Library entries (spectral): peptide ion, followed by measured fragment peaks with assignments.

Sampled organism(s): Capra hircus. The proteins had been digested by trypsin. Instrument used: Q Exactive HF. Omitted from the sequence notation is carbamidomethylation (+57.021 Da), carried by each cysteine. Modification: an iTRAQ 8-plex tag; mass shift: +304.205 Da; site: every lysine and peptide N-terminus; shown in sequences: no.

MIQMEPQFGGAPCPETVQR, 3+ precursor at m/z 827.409
Ion at 101.071, int. 17 [Imm-Q]
Ion at 102.055, int. 14 [Imm-E]
Ion at 104.053, int. 17 [Imm-M]
Ion at 129.066, int. 4 [internal-GA]
Ion at 133.043, int. 8 [Imm-C(cam)]
Ion at 139.086, int. 4
Ion at 141.092, int. 4
Ion at 141.105, int. 6
Ion at 143.104, int. 3
Ion at 143.107, int. 3
Ion at 145.100, int. 7
Ion at 147.108, int. 10
Ion at 149.116, int. 4
Ion at 158.092, int. 3 [y1-NH3]
Ion at 163.111, int. 3
Ion at 167.082, int. 4
Ion at 175.119, int. 28 [y1]
Ion at 181.098, int. 3
Ion at 198.123, int. 18 [internal-PQ-CO]
Ion at 199.107, int. 5
Ion at 201.182, int. 6
Ion at 203.184, int. 4
Ion at 205.097, int. 12 [internal-FG]
Ion at 205.190, int. 3
Ion at 209.092, int. 9
Ion at 219.193, int. 6
Ion at 221.195, int. 3
Ion at 226.118, int. 70 [internal-PQ]
Ion at 227.097, int. 9
Ion at 230.096, int. 35 [internal-PC-CO]
Ion at 241.064, int. 3
Ion at 242.150, int. 5 [internal-IQ]
Ion at 243.147, int. 3 [y4-H2O(2+)]
Ion at 258.091, int. 41 [internal-PC]
Ion at 261.090, int. 7 [internal-ME]
Ion at 262.119, int. 17 [internal-FGG]
Ion at 268.140, int. 3
Ion at 286.150, int. 10 [y2-NH3]
Ion at 303.178, int. 10 [y2]
Ion at 305.161, int. 5
Ion at 305.210, int. 13 [intact tag]
Ion at 310.139, int. 8 [internal-PET-H2O]
Ion at 328.151, int. 12 [internal-PET]
Ion at 333.156, int. 4 [internal-QFG]
Ion at 337.150, int. 7
Ion at 339.201, int. 6
Ion at 345.193, int. 3
Ion at 365.198, int. 4 [y6(2+)]
Ion at 373.193, int. 7 [internal-IQM]
Ion at 387.134, int. 3 [internal-CPE]
Ion at 389.150, int. 3 [internal-QME]
Ion at 402.248, int. 6 [y3]
Ion at 408.255, int. 14 [a1]
Ion at 409.199, int. 4
Ion at 413.183, int. 3
Ion at 427.218, int. 6 [internal-PETV]
Ion at 430.209, int. 4 [internal-PQFG]
Ion at 435.250, int. 4
Ion at 436.250, int. 100 [b1]
Ion at 438.249, int. 5
Ion at 445.213, int. 3 [y7(2+)]
Ion at 445.712, int. 4
Ion at 484.184, int. 5 [internal-PCPE]
Ion at 487.235, int. 3
Ion at 493.741, int. 4 [y8(2+)]
Ion at 503.294, int. 23 [y4]
Ion at 521.338, int. 10 [a2]
Ion at 530.268, int. 4
Ion at 541.241, int. 3
Ion at 548.337, int. 3
Ion at 549.333, int. 54 [b2]
Ion at 555.277, int. 4 [internal-PETVQ]
Ion at 558.267, int. 3 [internal-PQFGGA]
Ion at 566.360, int. 6
Ion at 567.224, int. 5
Ion at 632.340, int. 5 [y5]
Ion at 649.394, int. 7 [a3]
Ion at 666.299, int. 3
Ion at 676.394, int. 3
Ion at 677.392, int. 80 [b3]
Ion at 712.365, int. 10 [y6-NH3]
Ion at 729.388, int. 80 [y6]
Ion at 780.438, int. 8 [a4]
Ion at 808.431, int. 36 [b4]
Ion at 889.417, int. 11 [y7]
Ion at 909.475, int. 12
Ion at 937.475, int. 68 [b5]
Ion at 969.447, int. 7 [y8-NH3]
Ion at 986.472, int. 76 [y8]
Ion at 1057.512, int. 3 [y9]
Ion at 1058.512, int. 4 [y9 M+1]
Ion at 1114.532, int. 9 [y10]
Ion at 1145.584, int. 3
Ion at 1162.591, int. 8 [b7]
Ion at 1163.585, int. 9 [b7 M+1]
Ion at 1171.552, int. 19 [y11]
Ion at 1172.555, int. 22 [y11 M+1]
Ion at 1318.625, int. 10 [y12]
Ion at 1319.622, int. 13 [y12 M+1]
Ion at 1544.739, int. 3
Estimated probability: 99%